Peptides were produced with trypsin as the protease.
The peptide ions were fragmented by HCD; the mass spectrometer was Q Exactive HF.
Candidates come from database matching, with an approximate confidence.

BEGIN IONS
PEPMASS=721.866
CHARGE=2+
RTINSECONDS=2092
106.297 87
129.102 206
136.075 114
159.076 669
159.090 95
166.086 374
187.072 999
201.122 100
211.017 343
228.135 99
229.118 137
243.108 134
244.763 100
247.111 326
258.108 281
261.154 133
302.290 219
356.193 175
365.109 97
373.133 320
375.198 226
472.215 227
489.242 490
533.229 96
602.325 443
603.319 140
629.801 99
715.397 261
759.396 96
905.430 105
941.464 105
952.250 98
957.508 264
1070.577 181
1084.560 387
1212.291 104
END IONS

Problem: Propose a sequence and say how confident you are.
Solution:
* DAADLNQILNNNK (prob. 99%)

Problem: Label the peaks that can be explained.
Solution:
mz,ion
187.072,b2+
159.076,a2+
489.242,y4+
602.325,y5+
373.133,b4+
258.108,b3+
957.508,y8+
715.397,y6+
472.215,y4-NH3+
375.198,y3+
129.102,y1-H2O+
1070.577,y9+
356.193,internal LNQ
229.118,internal DL
243.108,internal NQ
261.154,y2+
201.122,internal DL-CO
228.135,internal LN

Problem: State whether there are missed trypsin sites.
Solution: Zero missed sites.